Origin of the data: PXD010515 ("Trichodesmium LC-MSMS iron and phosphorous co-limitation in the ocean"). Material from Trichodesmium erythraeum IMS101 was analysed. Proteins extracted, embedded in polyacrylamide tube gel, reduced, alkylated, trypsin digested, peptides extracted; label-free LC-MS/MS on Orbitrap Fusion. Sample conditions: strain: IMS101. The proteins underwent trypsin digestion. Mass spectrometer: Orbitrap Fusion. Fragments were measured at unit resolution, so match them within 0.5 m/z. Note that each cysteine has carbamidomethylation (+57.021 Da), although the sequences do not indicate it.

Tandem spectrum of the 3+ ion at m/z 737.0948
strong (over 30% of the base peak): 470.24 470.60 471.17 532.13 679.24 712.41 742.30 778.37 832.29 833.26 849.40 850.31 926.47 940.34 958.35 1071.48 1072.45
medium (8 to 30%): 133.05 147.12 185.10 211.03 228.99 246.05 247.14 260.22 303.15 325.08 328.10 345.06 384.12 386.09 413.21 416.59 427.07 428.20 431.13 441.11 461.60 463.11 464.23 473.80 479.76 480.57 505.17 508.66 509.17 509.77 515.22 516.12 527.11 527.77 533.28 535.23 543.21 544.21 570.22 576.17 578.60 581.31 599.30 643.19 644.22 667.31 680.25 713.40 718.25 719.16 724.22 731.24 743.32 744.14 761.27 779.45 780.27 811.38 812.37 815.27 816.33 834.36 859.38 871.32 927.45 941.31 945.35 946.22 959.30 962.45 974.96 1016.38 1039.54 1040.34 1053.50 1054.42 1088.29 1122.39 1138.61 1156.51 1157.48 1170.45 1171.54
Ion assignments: 147.12 -> y1; 260.22 -> y2; 470.24 -> y4; 470.60 -> b10-H2O 2+; 479.76 -> b10 2+; 515.22 -> b5; 581.31 -> y5-H2O; 599.30 -> y5; 643.19 -> b7; 644.22 -> b7 13C; 712.41 -> y6; 713.40 -> y6 13C; 742.30 -> b8; 811.38 -> y7; 812.37 -> y7 13C; 871.32 -> b9; 926.47 -> y8; 927.45 -> y8 13C; 958.35 -> b10; 959.30 -> b10 13C; 1039.54 -> y9; 1040.34 -> y9 13C; 1053.50 -> b11-H2O; 1071.48 -> b11; 1072.45 -> b11 13C; 1138.61 -> y10; 1170.45 -> b12; 1171.54 -> b12 13C
Suggested sequence: KALDSGAVESLVIDVIEPLIK - 0.99
Intensity explained: 36%
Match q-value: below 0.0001
From protein: Argininosuccinate synthase (argG, Q117P0)
Location: 52-72
Precursor neutral mass: 2208.263 Da
Residues the ladder does not order: K1-S5, G6-A7, P18-L19